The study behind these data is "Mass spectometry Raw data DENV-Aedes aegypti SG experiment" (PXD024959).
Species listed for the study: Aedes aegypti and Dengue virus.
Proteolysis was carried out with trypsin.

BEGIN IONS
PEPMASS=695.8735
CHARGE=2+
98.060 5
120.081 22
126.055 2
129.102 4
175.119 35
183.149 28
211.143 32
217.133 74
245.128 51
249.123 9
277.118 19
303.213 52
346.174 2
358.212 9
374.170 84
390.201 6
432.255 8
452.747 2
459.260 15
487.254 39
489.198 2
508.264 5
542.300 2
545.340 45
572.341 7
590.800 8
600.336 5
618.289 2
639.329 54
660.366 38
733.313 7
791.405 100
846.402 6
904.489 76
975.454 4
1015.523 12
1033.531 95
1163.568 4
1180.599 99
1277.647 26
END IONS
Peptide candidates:
  IPFEIMDLEKR, 99%
PTMs: none; Calculated mass: 1389.7326 Da; Mass error: -0.1 ppm; Bonds covered: 10 of 10; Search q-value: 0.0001; Observed mass: 1389.732 Da; Residues the ladder does not order: none
Peaks accounted for: 120.081: immonium F, 175.119: y1, 183.149: a2, 211.143: b2, 217.133: internal PF-CO, 245.128: internal PF, 249.123: internal FE-CO, 277.118: internal FE, 303.213: y2, 358.212: b3, 374.170: internal PFE, 390.201: internal FEI, 432.255: y3, 452.747: y7^2, 459.260: a4, 487.254: b4, 489.198: internal EIMD, 508.264: y8-H2O^2, 545.340: y4, 572.341: a5, 590.800: y9^2, 600.336: b5, 618.289: internal PFEIM, 639.329: y10^2, 660.366: y5, 791.405: y6, 846.402: b7, 904.489: y7, 1015.523: y8-H2O, 1033.531: y8, 1163.568: y9-NH3, 1180.599: y9, 1277.647: y10